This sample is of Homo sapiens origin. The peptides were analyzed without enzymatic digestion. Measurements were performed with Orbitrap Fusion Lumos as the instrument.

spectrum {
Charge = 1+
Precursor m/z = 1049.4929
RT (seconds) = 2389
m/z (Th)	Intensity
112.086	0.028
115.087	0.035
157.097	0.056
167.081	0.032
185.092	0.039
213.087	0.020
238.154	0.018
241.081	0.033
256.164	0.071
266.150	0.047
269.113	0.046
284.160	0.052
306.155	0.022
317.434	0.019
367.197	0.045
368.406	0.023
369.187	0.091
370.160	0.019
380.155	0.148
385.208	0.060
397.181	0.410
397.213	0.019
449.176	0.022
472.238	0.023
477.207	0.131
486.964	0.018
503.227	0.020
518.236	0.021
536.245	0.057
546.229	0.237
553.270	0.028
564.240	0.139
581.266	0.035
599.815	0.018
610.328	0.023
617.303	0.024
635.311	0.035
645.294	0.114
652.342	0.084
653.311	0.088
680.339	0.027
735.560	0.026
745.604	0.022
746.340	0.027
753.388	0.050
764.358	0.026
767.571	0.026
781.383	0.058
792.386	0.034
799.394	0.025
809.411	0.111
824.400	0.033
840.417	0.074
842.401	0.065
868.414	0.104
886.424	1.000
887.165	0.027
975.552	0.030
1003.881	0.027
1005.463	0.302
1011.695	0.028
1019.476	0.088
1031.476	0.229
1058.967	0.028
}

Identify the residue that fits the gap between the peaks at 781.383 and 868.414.
With a residue mass of 87.032, serine (S) matches the gap of 87.031.

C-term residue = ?
Y, tyrosine.

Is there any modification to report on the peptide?
Yes, this peptide carries cyclisation to pyroglutamate on the N-terminus.

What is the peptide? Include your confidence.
{"(pyro)-QERPSVTSY": "99%"}

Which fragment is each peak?
112.086 immonium R-NH3; 213.087 a2; 241.081 b2; 266.150 int(PSV-H2O); 269.113 y2; 284.160 int(PSV); 369.187 a3; 370.160 y3; 385.208 int(PSVT); 397.181 b3; 472.238 int(PSVTS); 477.207 b4-NH3; 553.270 a5; 564.240 b5-NH3; 581.266 b5; 652.342 a6; 653.311 y6; 680.339 b6; 753.388 a7; 764.358 b7-NH3; 781.383 b7; 792.386 y7-NH3; 809.411 y7; 840.417 a8; 868.414 b8; 1031.476 p-H2O

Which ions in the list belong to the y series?
y2, y3, y6 and y7.

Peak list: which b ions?
b2, b3, b5, b6, b7 and b8.

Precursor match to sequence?
Since the calculated m/z is 1049.4898, the error works out to +2.9 ppm.